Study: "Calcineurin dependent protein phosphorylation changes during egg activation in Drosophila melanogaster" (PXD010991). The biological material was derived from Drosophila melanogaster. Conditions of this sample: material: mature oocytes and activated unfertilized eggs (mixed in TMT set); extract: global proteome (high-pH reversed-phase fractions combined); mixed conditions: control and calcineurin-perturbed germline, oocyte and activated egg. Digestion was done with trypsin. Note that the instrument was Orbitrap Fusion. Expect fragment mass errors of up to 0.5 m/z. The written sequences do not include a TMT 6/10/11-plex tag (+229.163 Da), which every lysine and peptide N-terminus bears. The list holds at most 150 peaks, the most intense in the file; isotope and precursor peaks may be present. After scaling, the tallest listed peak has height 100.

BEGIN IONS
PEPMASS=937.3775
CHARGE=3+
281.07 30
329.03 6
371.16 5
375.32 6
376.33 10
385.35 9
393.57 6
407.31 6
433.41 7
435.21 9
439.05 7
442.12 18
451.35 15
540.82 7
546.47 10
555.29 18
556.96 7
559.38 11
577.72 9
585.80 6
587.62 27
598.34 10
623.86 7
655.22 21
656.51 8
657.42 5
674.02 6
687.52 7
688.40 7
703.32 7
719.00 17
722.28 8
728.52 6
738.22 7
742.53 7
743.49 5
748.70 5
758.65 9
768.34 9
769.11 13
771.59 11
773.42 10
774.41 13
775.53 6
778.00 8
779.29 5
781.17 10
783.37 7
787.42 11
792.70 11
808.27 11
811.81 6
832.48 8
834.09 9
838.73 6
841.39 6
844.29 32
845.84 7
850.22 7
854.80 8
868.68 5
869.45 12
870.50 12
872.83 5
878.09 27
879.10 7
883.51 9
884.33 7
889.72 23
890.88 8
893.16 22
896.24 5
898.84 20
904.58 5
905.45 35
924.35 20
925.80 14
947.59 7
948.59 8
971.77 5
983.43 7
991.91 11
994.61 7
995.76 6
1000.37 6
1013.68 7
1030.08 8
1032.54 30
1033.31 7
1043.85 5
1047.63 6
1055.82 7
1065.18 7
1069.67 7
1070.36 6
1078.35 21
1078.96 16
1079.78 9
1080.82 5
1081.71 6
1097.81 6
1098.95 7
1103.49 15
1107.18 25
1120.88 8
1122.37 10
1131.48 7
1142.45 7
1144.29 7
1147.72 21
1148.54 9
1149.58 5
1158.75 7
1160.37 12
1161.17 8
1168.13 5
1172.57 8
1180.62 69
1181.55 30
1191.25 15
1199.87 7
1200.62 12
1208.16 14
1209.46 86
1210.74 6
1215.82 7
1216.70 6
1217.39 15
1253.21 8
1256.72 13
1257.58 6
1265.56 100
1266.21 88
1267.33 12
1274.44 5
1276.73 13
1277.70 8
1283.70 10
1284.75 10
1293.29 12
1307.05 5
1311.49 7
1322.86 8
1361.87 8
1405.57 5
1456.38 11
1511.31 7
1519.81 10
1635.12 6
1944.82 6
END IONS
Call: KPES[Phospho]ES[Phospho]EEEDDDM[Oxidation]GFGLFD
P(correct): 0.99
Other possibilities: none in contention
Mods: phosphorylation on S4, phosphorylation on S6 and oxidation on M13
Chemical formula: C107[13C]8H172N22[15N]2O51P2S
Error: +3.5 ppm
Cleavages seen: 7 of 18
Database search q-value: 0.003
Protein match: Large ribosomal subunit protein uL10 (RpLP0, P19889)
Neutral mass: 2809.111 Da
Residues the ladder does not order: P2-E9, D12-G14, G16-L17, F18-D19
Peak assignments:
| m/z | ion |
|---|---|
| 1265.56 | b17(2+) |
| 1180.62 | b15(2+) |
| 1032.54 | y9 |
| 281.07 | y2 |
| 587.62 | b1 |
| 1107.18 | b14(2+) |
| 1147.72 | y10 |
| 898.84 | b11-98(2+) |
| 442.12 | b4-98(2+) |
| 719.00 | b8-98(2+) |
| 451.35 | y4 |
| 1256.72 | b17-18(2+) |
| 1276.73 | b6 or y11 |
| 1160.37 | b16-98(2+) |
| 598.34 | y5 |
| 376.33 | y3-18 |
| 1148.54 | y10 M+1 |
| 832.48 | b9(2+) |
| 656.51 | a2 |
| 1131.48 | b15-98(2+) |
| 783.37 | b9-98(2+) |
| 947.59 | b11(2+) |
| 433.41 | y4-18 |